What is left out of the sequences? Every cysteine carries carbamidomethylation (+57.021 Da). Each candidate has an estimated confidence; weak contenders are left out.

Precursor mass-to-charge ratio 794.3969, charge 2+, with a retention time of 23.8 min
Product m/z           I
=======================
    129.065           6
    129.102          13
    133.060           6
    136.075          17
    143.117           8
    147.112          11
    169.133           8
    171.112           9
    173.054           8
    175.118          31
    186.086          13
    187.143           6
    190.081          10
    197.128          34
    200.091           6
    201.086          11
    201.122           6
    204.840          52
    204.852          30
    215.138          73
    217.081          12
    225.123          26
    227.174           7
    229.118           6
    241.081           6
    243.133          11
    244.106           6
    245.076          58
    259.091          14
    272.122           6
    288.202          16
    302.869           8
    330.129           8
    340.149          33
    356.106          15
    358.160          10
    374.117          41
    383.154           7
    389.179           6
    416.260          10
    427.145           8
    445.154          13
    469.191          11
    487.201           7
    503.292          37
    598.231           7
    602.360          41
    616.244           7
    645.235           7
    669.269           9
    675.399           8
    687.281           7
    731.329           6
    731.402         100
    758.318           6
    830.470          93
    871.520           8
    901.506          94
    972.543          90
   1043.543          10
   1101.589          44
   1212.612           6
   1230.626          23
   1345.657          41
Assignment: EIDQ[+0.9840]EAAVEVSQLR
Confidence: very strong, 99%
Mods: deamidation on Q4; Intensity explained: 78%; Bonds covered: 12 of 13; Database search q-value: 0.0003; Source protein: Cytochrome b-c1 complex subunit Rieske, mitochondrial (Uqcrfs1, Q9CR68); Residues: 183-196; Organism: Mus musculus; Measured neutral mass: 1586.779 Da; Residues the ladder does not order: E1-I2
Peak identities:
y1 175.118
y2 288.202
y3 416.260
y4 503.292
y5 602.360
y6 731.402
y7 830.470
y8 901.506
y9 972.543
y10 1101.589
y11 1230.626
y12 1345.657
b2 243.133
b3 358.160
b4 487.201
b5 616.244
b6 687.281
b7 758.318
y11-H2O 1212.612
b2-H2O 225.123
b3-H2O 340.149
b4-H2O 469.191
b5-H2O 598.231
b6-H2O 669.269
a2 215.138
internal-AV-CO 143.117
internal-AV 171.112
internal-EA 201.086
internal-ID-CO 201.122
internal-DQ[+0.9840]-CO 217.081
internal-ID 229.118
internal-Q[+0.9840]E-H2O 241.081
internal-DQ[+0.9840] 245.076
internal-Q[+0.9840]E 259.091
internal-EAA 272.122
internal-Q[+0.9840]EA 330.129
internal-DQ[+0.9840]E-H2O 356.106
internal-DQ[+0.9840]E 374.117
internal-DQ[+0.9840]EA 445.154

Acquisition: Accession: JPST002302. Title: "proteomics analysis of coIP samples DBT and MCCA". Taxonomy: Mus musculus. Experimental condition: treatment: anti-DBT antibody pull-down. Cleavage enzyme: trypsin. Fragmentation by HCD; spectra measured on Q Exactive.